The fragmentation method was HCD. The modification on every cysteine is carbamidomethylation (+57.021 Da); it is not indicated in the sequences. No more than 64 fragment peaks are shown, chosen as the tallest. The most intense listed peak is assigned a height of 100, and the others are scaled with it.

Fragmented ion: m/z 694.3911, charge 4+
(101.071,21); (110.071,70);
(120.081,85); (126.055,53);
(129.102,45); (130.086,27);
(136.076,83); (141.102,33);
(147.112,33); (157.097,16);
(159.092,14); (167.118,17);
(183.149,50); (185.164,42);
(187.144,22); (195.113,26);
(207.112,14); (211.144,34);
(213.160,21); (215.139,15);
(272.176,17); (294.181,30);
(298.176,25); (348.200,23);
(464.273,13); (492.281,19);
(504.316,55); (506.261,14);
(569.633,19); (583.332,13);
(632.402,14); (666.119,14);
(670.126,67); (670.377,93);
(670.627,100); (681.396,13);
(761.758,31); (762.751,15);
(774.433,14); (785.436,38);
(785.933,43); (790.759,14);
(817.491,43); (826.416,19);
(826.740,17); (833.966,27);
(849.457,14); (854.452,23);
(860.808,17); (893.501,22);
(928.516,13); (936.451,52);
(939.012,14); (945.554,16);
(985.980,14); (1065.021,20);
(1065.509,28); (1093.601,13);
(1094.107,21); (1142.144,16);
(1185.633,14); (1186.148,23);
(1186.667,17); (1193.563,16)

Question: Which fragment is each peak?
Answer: y1 +K = 147.112, y2 +F = 294.181, y4 +PL = 504.316, y5 +K = 632.402, y7 +GQ = 817.491, y8 +Q = 945.554, y10^2+ +GY = 583.332, y14^2+ = 785.436, y15^3+ +H = 569.633, y17^2+ +GL = 939.012, y20^2+ +PVL = 1093.601, y21^2+ +P = 1142.144, y21^3+ = 761.758, y22^2+ +S = 1185.633, y22^3+ = 790.759, y24^3+ +PL = 860.808, y25^4+ +P = 670.126, b2 +PP = 195.113, b5 +PLS = 492.281, b14^2+ = 681.396, b17^2+ +TFG = 833.966, y1-H2O = 129.102, y1-NH3 = 130.086, y8-NH3 = 928.516, a2 = 167.118, int(GV) = 157.097, int(PL-CO) = 183.149, int(VL-CO) = 185.164, int(PL) = 211.144, int(VL) = 213.160, int(PLS) = 298.176, imm Q = 101.071, imm H = 110.071, imm F = 120.081, imm Y = 136.076, y25^4+ isotope = 670.377, y25^4+ 2nd isotope = 670.627, y14^2+ isotope = 785.933, y20^2+ isotope = 1094.107

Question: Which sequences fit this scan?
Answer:
1. PPPLSPPVLGLHGVTFGYQGQKPLFK | 0.99